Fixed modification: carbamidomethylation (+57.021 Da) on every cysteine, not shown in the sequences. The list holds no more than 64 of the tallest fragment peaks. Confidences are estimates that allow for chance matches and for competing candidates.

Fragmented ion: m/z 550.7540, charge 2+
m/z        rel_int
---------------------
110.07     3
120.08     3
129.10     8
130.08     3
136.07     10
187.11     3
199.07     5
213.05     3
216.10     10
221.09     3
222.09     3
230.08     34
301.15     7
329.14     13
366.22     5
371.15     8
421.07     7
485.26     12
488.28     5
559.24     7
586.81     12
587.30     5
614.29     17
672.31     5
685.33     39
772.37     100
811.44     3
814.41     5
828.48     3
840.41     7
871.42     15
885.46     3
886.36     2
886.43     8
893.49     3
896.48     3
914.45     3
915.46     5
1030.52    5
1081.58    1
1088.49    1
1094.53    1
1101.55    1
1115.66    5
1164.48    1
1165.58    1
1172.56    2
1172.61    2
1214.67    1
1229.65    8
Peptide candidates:
1) DNVSAEYFR [0.99]
Elemental formula: C48H69N13O17
Precursor mass error: +0.0 ppm
Bond coverage: 5 of 8
Neutral mass: 1099.493 Da
Explained peaks: 120.08 = immonium F; 136.07 = immonium Y; 213.05 = b2-NH3; 230.08 = b2; 301.15 = a3; 329.14 = b3; 485.26 = y3; 614.29 = y4; 685.33 = y5; 772.37 = y6; 871.42 = y7

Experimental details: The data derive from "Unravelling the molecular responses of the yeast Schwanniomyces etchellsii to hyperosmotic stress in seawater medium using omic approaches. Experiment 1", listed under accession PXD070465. Schwanniomyces etchellsii was grown in freshwater-based (YPD) or seawater-based (SW-YPD) medium and sampled at different growth stages. Proteomes were compared to find molecular features behind its halotolerance. Sample conditions: organism: Schwanniomyces etchellsii; strain: CECT 11406; material: yeast cells. For digestion, trypsin was used. Data were collected on TripleTOF 6600+.